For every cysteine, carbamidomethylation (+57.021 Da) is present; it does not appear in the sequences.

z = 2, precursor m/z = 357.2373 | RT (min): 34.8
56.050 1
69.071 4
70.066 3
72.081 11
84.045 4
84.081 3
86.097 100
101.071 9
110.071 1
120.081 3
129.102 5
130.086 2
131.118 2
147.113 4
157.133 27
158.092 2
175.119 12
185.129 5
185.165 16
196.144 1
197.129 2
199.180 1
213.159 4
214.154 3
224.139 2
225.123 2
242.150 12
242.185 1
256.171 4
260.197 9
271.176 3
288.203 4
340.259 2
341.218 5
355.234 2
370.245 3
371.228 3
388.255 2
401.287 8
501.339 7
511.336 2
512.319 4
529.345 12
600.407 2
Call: IAGALLR (prob. 0.60); or ALGALLR (prob. 0.05)
More than one peptide fits the precursor and some of the fragments.
Observed mass: 712.460 Da
Peak labels for the first candidate:
86.097 Imm-L/I
157.133 a2
529.345 y5
175.119 y1
242.150 b3
401.287 y3
185.129 b2
288.203 y2
512.319 y5-NH3
214.154 a3
271.176 y2-NH3
355.234 int. GALL
224.139 b3-H2O
158.092 y1-NH3

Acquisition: Material from Ovis aries was analysed. Experimental condition: strain: hair sheep. Proteolytic enzyme: trypsin. These spectra were measured on Q Exactive Plus.